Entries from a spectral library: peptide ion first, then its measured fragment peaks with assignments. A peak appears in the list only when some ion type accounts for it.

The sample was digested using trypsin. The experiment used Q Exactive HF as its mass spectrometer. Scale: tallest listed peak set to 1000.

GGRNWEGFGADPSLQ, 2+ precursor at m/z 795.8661
120.08,283 immonium F
129.07,65 y1-H2O
130.05,584 y1-NH3
147.08,801 y1
157.10,146 internal PS-CO
159.09,95 immonium W
167.08,300 internal PS-H2O
173.13,94 internal SL-CO
177.10,70 internal GF-CO
185.09,292 internal PS
201.12,81 internal SL
205.10,44 internal GF
213.09,75 internal DP
243.13,71 y2-NH3
244.09,52 internal GAD
260.16,414 y2
271.15,114 b3
280.17,278 internal PSL-H2O
282.11,187 internal DPS-H2O
298.18,164 internal PSL
300.12,75 internal DPS
385.20,102 b4
391.16,63 internal EGFG
413.20,70 internal DPSL
444.25,427 y4
541.26,44 y5-H2O
543.28,87 a5
571.27,76 b5
672.32,88 a6
700.31,321 b6
757.34,106 b7
904.40,112 b8
961.43,113 b9
1004.47,177 a10
1032.46,156 b10
1147.49,1000 b11
1313.56,132 b13-H2O
1331.57,54 b13
1332.57,63 b13 M+1
Confidence: 99%